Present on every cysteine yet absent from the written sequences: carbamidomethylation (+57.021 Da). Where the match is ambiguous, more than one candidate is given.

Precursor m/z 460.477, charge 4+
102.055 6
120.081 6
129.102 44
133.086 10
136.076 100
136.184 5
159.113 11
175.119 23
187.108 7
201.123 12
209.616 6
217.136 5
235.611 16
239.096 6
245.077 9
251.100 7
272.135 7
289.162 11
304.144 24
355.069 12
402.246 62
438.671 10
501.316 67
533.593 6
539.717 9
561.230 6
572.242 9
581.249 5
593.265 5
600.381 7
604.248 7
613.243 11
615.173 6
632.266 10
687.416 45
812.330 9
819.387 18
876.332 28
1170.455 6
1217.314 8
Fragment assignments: [(175.119, "y1 +R"), (289.162, "y2 +N"), (402.246, "y3 +L"), (501.316, "y4 +V"), (600.381, "y5 +V"), (687.416, "y6 +S"), (304.144, "b2 +RM(+15.99)"), (561.230, "b4 +PC"), (632.266, "b5 +A"), (876.332, "b7 +ED"), (438.671, "b7(2+)"), (272.135, "y2-NH3"), (812.330, "b7-CH4SO"), (159.113, "internal SV-CO"), (187.108, "internal SV"), (201.123, "internal LS"), (245.077, "internal ED"), (102.055, "imm. E"), (136.076, "imm. Y")]
Call: RM(+15.99)PCAEDYLSVVLNR
Confidence: confident
Modifications: oxidation on M2
Molecular formula: C77H127N23O25S2
Monoisotopic mass: 1837.8815 Da

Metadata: The sample is from Macaca mulatta. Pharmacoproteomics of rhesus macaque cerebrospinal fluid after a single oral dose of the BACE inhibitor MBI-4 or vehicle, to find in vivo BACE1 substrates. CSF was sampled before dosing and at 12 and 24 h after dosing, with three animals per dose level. Sample details: material: cerebrospinal fluid. Digestion enzyme: trypsin. The fragmentation method was HCD, and the measurements were made on Q Exactive.